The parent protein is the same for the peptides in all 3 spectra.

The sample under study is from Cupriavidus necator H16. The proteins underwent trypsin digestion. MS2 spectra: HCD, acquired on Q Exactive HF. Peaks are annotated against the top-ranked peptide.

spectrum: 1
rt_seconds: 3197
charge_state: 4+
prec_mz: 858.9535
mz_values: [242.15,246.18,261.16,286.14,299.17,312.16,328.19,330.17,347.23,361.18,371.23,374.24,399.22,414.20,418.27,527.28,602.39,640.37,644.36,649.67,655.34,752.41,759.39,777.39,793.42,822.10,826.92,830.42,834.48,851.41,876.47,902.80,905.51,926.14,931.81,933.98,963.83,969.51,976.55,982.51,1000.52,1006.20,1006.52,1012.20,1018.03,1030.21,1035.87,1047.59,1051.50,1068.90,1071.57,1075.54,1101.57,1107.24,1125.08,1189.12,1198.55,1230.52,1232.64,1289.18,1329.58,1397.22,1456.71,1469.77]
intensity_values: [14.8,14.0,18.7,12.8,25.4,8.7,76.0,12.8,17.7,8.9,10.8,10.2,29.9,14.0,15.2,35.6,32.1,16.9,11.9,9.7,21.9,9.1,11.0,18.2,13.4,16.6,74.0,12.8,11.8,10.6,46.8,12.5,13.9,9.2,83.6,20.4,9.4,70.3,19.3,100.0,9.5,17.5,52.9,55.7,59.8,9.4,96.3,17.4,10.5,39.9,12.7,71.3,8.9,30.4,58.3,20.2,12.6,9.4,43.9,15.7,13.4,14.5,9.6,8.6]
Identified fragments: 246.18 y2; 347.23 y3; 418.27 y4; 602.39 y6; 752.41 y14++; 876.47 y16++; 933.98 y17++; 982.51 y18++; 655.34 y18+++; 1018.03 y19++; 1075.54 y20++; 1125.08 y21++; 1189.12 y22++; 1232.64 y23++; 822.10 y23+++; 1289.18 y24++; 902.80 y25+++; 1397.22 y26++; 931.81 y26+++; 1012.20 y28+++; 1035.87 y29+++; 1068.90 y30+++; 1107.24 y31+++; 328.19 b3; 399.22 b4; 527.28 b5; 640.37 b6; 371.23 a4; 242.15 int QI; 286.14 int DVA; 299.17 int VAQ; 312.16 int ISE-H2O; 330.17 int ISE; 414.20 int DVAQ
Candidate: LDVAQISEISKVDAPDTFERPIYAGN[Deamidated]AIATVK
Reliability: fairly high, 90%

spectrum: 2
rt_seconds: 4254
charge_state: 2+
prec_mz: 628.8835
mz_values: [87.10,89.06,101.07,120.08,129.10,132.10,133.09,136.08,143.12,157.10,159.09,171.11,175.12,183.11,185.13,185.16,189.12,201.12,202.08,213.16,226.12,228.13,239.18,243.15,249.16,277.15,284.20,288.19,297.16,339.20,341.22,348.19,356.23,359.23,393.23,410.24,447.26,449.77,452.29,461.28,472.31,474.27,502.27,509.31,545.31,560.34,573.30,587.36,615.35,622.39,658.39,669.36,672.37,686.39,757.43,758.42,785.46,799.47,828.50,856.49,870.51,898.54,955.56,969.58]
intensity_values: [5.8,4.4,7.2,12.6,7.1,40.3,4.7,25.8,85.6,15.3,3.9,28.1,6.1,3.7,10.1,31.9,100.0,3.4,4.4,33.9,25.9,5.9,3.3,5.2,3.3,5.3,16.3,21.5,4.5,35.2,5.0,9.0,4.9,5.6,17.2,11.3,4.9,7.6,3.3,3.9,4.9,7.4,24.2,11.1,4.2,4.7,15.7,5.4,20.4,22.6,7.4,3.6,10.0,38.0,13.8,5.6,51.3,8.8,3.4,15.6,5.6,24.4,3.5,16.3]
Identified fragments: 132.10 y1; 189.12 y2; 288.19 y3; 359.23 y4; 472.31 y5; 213.16 b2; 284.20 b3; 509.31 b5; 622.39 b6; 785.46 b7; 898.54 b8; 969.58 b9; 171.11 y2-H2O; 341.22 y4-H2O; 185.16 a2; 129.10 int VG-CO; 157.10 int VG; 185.13 int IA; 226.12 int PQ; 228.13 int AVG; 249.16 int LY-CO; 277.15 int LY; 297.16 int APQ; 339.20 int PQL; 348.19 int YIA; 410.24 int APQL; 447.26 int YIAV; 461.28 int LYIA; 502.27 int PQLY; 615.35 int PQLYI; 686.39 int PQLYIA; 101.07 immonium Q; 136.08 immonium Y
Candidate: IVAPQLYIAVGI
Reliability: high, 99%

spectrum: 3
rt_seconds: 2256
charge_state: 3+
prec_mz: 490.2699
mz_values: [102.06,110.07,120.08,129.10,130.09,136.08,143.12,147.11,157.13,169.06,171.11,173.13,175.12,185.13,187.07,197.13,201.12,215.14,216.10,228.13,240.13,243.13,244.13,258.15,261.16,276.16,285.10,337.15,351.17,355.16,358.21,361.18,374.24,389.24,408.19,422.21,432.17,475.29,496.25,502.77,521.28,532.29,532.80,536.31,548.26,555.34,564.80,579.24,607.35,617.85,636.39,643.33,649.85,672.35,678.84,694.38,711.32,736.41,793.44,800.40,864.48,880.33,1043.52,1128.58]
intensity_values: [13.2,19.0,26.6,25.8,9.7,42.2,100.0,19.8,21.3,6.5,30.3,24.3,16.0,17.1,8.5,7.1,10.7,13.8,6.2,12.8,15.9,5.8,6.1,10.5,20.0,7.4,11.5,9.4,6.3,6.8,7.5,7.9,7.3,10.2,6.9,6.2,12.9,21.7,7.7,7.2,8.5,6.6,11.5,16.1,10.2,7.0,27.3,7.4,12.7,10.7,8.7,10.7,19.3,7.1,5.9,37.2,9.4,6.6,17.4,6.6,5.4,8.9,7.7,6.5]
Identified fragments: 147.11 y1; 351.17 y3; 422.21 y4; 672.35 y6; 800.40 y7; 521.28 y10++; 1128.58 y11; 564.80 y11++; 649.85 y13++; 171.11 b2; 228.13 b3; 129.10 y1-H2O; 130.09 y1-NH3; 358.21 y4-CH4SO; 736.41 y7-CH4SO; 532.80 y11-CH4SO++; 617.85 y13-CH4SO++; 143.12 a2; 216.10 int SGA; 240.13 int GIS-H2O; 258.15 int GIS; 110.07 immonium H
Candidate: AVGISGAIQHLAGM[Oxidation]K
Reliability: high, 99%

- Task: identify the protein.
  Electron transfer flavoprotein subunit alpha (fixB, Q0KDF9).

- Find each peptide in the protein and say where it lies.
  LDVAQISEISKVDAPDTFERPIYAGNAIATVK (106-137), IVAPQLYIAVGI (249-260), AVGISGAIQHLAGMK (257-271).

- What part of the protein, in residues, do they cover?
  Of the 311 residues in the protein, the peptides cover 55, or 18%.